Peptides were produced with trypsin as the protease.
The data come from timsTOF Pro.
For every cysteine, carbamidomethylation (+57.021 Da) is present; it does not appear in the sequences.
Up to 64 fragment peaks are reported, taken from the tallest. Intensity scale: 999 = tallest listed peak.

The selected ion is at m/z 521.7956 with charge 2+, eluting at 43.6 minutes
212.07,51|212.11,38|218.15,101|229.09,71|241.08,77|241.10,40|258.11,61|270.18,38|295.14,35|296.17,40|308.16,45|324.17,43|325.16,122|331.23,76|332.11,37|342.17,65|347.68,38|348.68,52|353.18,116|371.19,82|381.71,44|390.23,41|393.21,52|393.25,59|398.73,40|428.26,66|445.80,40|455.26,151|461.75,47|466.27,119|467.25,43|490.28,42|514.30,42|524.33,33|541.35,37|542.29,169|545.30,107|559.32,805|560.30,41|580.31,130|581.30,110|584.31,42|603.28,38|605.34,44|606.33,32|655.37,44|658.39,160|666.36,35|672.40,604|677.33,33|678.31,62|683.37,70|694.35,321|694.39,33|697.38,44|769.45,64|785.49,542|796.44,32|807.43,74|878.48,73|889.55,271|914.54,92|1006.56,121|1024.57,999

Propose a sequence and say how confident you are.
1. QELINNIAK, 0.99

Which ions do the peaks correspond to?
[(559.32, "y5"), (672.40, "y6"), (785.49, "y7"), (694.35, "b6-H2O"), (542.29, "y5-NH3"), (455.26, "int. LINN"), (580.31, "b5-H2O"), (466.27, "b4-H2O"), (353.18, "b3-H2O"), (581.30, "b5-NH3"), (914.54, "y8"), (371.19, "b3"), (241.08, "b2-NH3"), (331.23, "y3"), (807.43, "b7-H2O"), (878.48, "b8-H2O"), (229.09, "int. NN"), (342.17, "int. INN"), (258.11, "b2"), (393.25, "y7++"), (655.37, "y6-NH3"), (467.25, "b4-NH3")]

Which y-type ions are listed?
y3, y5, y6, y7 and y8.

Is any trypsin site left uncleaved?
Missed sites: 0.